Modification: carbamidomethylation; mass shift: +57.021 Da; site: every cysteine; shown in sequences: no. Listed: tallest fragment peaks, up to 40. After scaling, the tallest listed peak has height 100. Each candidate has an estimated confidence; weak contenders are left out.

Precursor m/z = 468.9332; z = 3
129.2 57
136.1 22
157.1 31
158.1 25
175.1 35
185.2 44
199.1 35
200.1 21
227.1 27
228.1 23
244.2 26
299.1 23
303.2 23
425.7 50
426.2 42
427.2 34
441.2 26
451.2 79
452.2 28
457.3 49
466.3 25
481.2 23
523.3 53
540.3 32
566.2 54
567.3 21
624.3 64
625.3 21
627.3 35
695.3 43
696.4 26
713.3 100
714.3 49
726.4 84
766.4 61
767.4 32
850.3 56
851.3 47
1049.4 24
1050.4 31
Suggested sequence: IAAGVAGVAATGYGVK 0.99
Mods: none; Elemental formula: C63H105N17O19; Theoretical neutral mass: 1403.7773 Da; Error: +0.4 ppm; Source protein: Uncharacterized protein (Tery_3659, Q10YF3); Order not shown by the fragments: I1-A2, A3-G7, G14-K16
Ion assignments: 624.3 y6, 766.4 y8, 523.3 y5, 185.2 b2, 695.3 y7, 540.3 b7, 767.4 y8 isotope, 157.1 a2, 466.3 y4, 303.2 y3, 136.1 immonium Y, 625.3 y6 isotope

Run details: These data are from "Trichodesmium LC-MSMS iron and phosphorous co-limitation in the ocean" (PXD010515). In terms of species, the sample is from Trichodesmium erythraeum IMS101. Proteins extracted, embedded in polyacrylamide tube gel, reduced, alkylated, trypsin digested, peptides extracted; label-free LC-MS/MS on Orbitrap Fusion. The peptides result from digestion with trypsin. The instrument in this experiment was Orbitrap Fusion. Low-resolution MS/MS; allow 0.5 m/z on fragment masses.